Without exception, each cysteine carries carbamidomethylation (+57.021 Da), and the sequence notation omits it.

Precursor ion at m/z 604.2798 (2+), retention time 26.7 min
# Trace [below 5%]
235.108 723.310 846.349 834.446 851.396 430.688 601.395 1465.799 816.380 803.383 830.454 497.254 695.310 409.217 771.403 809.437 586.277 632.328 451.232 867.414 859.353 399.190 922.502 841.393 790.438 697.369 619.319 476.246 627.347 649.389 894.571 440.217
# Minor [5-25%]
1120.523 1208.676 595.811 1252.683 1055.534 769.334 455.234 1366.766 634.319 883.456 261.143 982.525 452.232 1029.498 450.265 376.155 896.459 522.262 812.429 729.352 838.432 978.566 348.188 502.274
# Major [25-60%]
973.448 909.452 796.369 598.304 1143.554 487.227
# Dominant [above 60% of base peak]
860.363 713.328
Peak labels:
451.23: y(3)
598.30: y(4)
713.33: y(5)
860.36: y(6)
430.69: y(6)^2
973.45: y(7)
487.23: y(7)^2
1120.52: y(8)
235.11: b(2)
348.19: b(3)
695.31: y(5)-18
796.37: y(6)-64
909.45: y(7)-64
376.16: int(LM[Oxidation]D)
Assignment: SFLM[Oxidation]DFM[Dioxidation]LR
Match probability: 90%
Calculated monoisotopic mass: 1206.5413 Da
Matched intensity: 59%
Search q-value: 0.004
Protein match: Atlastin-1 (Atl1, Q8BH66)
Location: 81-89
Organism: Mus musculus
Observed mass: 1206.545 Da

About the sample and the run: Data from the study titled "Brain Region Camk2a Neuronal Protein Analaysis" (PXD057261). Derived from Mus musculus. Experimental condition: extract: BONCAT-labelled protein enrichment (DBCO beads). Peptides were produced with trypsin as the protease. Which instrument? timsTOF Pro.